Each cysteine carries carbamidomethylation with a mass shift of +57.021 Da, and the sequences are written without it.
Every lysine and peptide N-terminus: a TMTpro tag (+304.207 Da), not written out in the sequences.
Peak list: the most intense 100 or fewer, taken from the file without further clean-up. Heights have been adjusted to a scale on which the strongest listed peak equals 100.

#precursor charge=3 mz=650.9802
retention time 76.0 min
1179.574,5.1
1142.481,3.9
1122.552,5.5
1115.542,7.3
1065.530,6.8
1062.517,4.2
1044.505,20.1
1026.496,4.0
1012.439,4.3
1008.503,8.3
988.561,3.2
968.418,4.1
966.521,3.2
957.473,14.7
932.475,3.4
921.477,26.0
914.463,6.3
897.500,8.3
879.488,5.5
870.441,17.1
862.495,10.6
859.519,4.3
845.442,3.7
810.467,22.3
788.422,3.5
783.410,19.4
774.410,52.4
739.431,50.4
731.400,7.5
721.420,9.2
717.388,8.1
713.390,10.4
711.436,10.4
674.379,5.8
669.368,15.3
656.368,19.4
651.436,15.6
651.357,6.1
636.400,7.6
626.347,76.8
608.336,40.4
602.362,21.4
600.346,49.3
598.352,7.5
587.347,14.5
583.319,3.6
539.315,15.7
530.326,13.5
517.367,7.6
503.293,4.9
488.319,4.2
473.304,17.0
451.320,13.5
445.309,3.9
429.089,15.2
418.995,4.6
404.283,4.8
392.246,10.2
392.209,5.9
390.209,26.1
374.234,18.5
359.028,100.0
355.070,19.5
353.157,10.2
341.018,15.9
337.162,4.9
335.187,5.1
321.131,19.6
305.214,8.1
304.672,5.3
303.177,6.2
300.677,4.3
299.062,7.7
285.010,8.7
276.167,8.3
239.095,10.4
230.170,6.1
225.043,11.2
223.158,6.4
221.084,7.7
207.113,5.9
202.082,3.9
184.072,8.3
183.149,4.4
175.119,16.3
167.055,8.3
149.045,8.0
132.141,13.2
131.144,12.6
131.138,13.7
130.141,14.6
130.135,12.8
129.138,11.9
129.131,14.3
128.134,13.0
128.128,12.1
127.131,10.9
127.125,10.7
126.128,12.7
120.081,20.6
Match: S(+79.97)VGGSGGGSFGDNLVTR
Confidence: secure, 98%
Theoretical neutral mass: 1949.9169 Da | Error: +1.0 ppm | Intensity explained: 33% | Backbone bonds with an ion: 11 of 16 | Residues whose order the peaks leave open: S1-S5, L14-V15
Assignments: {"774.410": "y7", "921.477": "y8", "602.362": "y5", "120.081": "imm. F", "473.304": "b2-H3PO4", "175.119": "y1", "130.141": "tag reporter", "587.347": "b4-H3PO4", "129.131": "tag reporter", "131.138": "tag reporter", "530.326": "b3-H3PO4", "132.141": "tag reporter", "128.134": "tag reporter", "130.135": "tag reporter", "126.128": "tag reporter", "131.144": "tag reporter", "128.128": "tag reporter", "129.138": "tag reporter", "127.131": "tag reporter", "127.125": "tag reporter", "184.072": "int. GGS-H2O", "1008.503": "y9", "276.167": "y2", "305.214": "intact tag", "717.388": "y6", "731.400": "b6-H3PO4", "1065.530": "y10", "674.379": "b5-H3PO4", "1122.552": "y11", "1179.574": "y12", "1012.439": "b9-H2O", "488.319": "y4", "202.082": "int. GGS", "845.442": "b8-H3PO4", "788.422": "b7-H3PO4", "932.475": "b9-H3PO4"}
Likely co-fragmented peptide: VLIGGDETPEGQK/3 at m/z 651.04, with y1 451.320, b2 517.367, y3 636.400, b6 859.519, y5 862.495, b7 988.561

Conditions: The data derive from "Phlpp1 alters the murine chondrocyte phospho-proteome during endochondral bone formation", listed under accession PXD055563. The sample is from Mus musculus. Cleavage enzyme: trypsin. MS used: Orbitrap Fusion Lumos.